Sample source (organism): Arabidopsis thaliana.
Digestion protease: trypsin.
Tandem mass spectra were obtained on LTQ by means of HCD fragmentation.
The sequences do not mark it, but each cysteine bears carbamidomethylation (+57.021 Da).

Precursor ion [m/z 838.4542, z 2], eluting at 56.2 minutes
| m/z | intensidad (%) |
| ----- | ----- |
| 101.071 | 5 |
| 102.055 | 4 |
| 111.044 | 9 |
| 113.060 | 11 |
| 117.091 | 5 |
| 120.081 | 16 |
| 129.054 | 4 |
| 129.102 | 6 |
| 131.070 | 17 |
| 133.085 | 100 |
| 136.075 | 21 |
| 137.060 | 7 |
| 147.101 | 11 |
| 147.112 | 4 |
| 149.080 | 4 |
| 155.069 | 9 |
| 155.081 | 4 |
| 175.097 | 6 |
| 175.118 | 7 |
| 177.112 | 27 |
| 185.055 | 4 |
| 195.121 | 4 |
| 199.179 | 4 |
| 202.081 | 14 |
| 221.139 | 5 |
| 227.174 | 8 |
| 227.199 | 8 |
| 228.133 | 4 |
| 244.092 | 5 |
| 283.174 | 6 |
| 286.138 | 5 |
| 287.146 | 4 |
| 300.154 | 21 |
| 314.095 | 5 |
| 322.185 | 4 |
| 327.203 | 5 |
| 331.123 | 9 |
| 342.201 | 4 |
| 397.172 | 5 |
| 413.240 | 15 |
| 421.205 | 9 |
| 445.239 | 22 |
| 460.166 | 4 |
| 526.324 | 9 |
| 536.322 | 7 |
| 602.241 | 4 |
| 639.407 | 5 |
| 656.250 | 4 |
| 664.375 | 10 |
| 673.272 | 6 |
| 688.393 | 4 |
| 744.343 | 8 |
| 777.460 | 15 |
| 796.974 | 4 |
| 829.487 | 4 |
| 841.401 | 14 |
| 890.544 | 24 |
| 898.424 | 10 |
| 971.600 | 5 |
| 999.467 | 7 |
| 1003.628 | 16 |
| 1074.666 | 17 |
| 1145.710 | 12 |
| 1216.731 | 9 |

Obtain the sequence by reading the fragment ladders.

Precursor record: m/z 838.4542 | charge 2+ | neutral mass 1674.894 Da.

The y ions, taken from the C-terminus, build up from water plus a proton (19.018):
y1 175.118: +156.100 = R
y2 322.185: +147.067 = F
y4 536.322: +214.137 = a gap, perhaps L/I + T
y5 664.375: +128.053 = Q
y6 777.460: +113.085 = L/I
y7 890.544: +113.084 = L/I
y8 1003.628: +113.084 = L/I
y9 1074.666: +71.038 = A
y10 1145.710: +71.044 = A
y11 1216.731: +71.021 = A
Remainder from the last y ion to MH+: 459.17 = a gap of unknown composition

b ladder, starting at 1.007 for a proton, read from the N-terminus:
b2 202.081: +201.074 = a gap, perhaps N + S
b3 331.123: +129.042 = E
b4 460.166: +129.043 = E
b6 602.241: +142.075 = tentatively A + A
b7 673.272: +71.031 = A

These steps get as far as <gap 201.074>EEAAALLLQ<gap 214.137>FR, leaving the gaps open. Any L could be I.

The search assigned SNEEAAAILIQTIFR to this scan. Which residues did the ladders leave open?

The gap of 201.074 is SN, calculated 201.075.
The gap of 214.137 is TI, calculated 214.132.
Its calculated mass is 1674.894 Da, and the precursor gives 1674.894.

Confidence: high, 99%
Assigned peaks: 101.07 imm(Q), 102.06 imm(E), 120.08 imm(F), 175.12 y1, 185.06 b2-NH3, 202.08 b2, 314.10 b3-NH3, 322.19 y2, 327.20 int AAAI, 331.12 b3, 460.17 b4, 536.32 y4, 602.24 b6, 656.25 b7-NH3, 664.38 y5, 673.27 b7, 777.46 y6, 890.54 y7, 1003.63 y8, 1074.67 y9, 1145.71 y10, 1216.73 y11